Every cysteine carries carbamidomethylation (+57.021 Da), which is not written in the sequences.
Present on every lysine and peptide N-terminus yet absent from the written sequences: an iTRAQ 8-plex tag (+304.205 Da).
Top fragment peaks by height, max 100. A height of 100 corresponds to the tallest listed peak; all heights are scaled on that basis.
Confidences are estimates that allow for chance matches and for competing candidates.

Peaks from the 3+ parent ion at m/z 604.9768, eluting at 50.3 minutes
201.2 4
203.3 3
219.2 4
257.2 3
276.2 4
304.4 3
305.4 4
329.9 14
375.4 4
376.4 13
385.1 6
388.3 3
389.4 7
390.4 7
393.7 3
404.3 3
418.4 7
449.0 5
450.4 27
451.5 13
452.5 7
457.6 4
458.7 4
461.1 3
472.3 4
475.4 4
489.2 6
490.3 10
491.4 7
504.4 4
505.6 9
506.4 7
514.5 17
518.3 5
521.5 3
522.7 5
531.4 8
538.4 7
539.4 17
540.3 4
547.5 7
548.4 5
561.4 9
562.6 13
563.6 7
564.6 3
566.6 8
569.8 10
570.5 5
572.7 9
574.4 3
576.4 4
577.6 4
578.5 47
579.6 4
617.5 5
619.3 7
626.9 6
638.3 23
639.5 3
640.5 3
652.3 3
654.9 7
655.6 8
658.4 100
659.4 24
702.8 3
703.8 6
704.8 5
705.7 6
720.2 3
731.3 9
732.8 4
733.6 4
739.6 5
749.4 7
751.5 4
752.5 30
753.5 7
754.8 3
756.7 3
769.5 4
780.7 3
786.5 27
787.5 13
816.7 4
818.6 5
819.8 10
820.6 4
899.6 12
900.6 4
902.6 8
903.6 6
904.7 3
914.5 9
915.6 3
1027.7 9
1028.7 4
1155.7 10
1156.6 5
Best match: AYVNFQQPADAER (very strong, 99%)
Calculated monoisotopic mass: 1811.9109 Da
Mass error: -1.3 ppm
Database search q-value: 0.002
Observed mass: 1811.909 Da
Fragment annotation: 375.4 [y3+], 490.3 [y4+], 561.4 [y5+], 658.4 [y6+], 329.9 [y6++], 786.5 [y7+], 393.7 [y7++], 914.5 [y8+], 531.4 [y9++], 376.4 [b1+], 539.4 [b2+], 752.5 [b4+], 899.6 [b5+], 450.4 [b5++], 1027.7 [b6+], 514.5 [b6++], 1155.7 [b7+], 578.5 [b7++], 472.3 [y4-H2O+], 505.6 [b6-H2O++], 540.3 [b2+ 13C], 659.4 [y6+ 13C], 753.5 [b4+ 13C], 787.5 [y7+ 13C], 900.6 [b5+ 13C], 915.6 [y8+ 13C], 1028.7 [b6+ 13C], 1156.6 [b7+ 13C]

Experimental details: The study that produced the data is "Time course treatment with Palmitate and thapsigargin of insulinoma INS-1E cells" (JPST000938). The material is from Rattus rattus. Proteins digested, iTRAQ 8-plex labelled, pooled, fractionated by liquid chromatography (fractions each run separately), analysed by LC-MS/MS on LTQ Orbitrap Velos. The sample: material: INS-1E insulinoma cells; strain: INS-1E. enzyme=trypsin. Instrument used: LTQ Orbitrap Velos. Fragmentation used: CID. Fragment tolerance: 0.5 m/z.